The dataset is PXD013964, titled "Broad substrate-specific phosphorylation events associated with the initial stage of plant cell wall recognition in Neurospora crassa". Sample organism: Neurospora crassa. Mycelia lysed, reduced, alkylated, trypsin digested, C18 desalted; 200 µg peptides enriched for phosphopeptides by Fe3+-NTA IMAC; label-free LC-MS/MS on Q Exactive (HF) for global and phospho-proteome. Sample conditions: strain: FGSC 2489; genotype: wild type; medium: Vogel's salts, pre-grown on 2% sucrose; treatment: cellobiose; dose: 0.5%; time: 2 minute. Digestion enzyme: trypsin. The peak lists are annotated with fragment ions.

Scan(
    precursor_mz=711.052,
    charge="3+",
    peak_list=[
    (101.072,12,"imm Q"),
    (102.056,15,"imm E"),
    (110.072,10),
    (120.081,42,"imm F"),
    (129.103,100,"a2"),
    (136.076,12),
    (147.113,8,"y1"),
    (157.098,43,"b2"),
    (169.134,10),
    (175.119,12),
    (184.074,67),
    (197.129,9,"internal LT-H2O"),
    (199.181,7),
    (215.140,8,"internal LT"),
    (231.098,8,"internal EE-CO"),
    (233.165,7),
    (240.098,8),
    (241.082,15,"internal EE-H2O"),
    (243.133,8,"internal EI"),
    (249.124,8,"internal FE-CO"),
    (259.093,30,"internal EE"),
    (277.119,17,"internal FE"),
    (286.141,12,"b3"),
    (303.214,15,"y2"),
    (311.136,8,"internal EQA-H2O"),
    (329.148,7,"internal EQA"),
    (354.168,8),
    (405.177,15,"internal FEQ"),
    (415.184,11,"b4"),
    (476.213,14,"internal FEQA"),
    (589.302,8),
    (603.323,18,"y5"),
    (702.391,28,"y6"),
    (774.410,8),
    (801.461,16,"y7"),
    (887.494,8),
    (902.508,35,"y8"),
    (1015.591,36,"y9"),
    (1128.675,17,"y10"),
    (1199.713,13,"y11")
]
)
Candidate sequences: {"GVEEIFEQAILTVVANDRK": "99%"}
Elemental formula: C94H155N25O31
Calculated mass: 2130.1321 Da
Matched intensity: 78%
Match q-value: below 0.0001